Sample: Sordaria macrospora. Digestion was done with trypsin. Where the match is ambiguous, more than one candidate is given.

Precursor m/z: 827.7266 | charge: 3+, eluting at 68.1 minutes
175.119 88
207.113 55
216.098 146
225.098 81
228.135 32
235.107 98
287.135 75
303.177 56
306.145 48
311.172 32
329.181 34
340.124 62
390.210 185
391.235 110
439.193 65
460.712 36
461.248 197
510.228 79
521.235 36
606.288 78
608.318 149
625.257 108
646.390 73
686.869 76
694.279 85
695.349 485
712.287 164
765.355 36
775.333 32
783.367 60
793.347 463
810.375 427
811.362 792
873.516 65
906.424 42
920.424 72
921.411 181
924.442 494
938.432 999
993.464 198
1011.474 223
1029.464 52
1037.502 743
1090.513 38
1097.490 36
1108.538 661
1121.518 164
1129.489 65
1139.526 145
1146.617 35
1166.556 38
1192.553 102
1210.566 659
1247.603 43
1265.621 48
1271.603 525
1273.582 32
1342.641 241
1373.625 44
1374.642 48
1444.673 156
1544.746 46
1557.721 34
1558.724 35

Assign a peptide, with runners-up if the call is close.
SHDVADSVLSQAYAVQDSFASQR, near certain, 99%

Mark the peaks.
175.119 -> y1, 207.113 -> AY-CO internal, 216.098 -> SQ internal, 225.098 -> b2, 228.135 -> VQ internal, 235.107 -> AY internal, 287.135 -> SQA internal, 303.177 -> y2, 306.145 -> AYA internal, 311.172 -> LSQ-H2O internal, 329.181 -> LSQ internal, 340.124 -> b3, 390.210 -> y3, 439.193 -> b4, 460.712 -> y8-H2O(2+), 461.248 -> y4, 510.228 -> b5, 608.318 -> y5, 625.257 -> b6, 694.279 -> b7-H2O, 695.349 -> y6, 712.287 -> b7, 783.367 -> a8, 793.347 -> b8-H2O, 810.375 -> y7, 811.362 -> b8, 906.424 -> b9-H2O, 920.424 -> y8-H2O, 921.411 -> y8-NH3, 924.442 -> b9, 938.432 -> y8, 993.464 -> b10-H2O, 1011.474 -> b10, 1037.502 -> y9, 1108.538 -> y10, 1121.518 -> b11-H2O, 1139.526 -> b11, 1192.553 -> b12-H2O, 1210.566 -> b12, 1271.603 -> y11, 1342.641 -> y12, 1373.625 -> b13, 1444.673 -> b14, 1557.721 -> y14, 1558.724 -> y14 13C

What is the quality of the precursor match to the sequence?
From the calculated m/z, 827.7262, an error of +0.5 ppm follows.

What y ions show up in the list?
y1, y2, y3, y4, y5, y6, y7, y8, y9, y10, y11, y12 and y14.

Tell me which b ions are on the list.
b2, b3, b4, b5, b6, b7, b8, b9, b10, b11, b12, b13 and b14.

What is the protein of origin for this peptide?
Golgi SNAP receptor complex member 1 (SMACR_04363, A0A8S9A498), residues 152 to 174.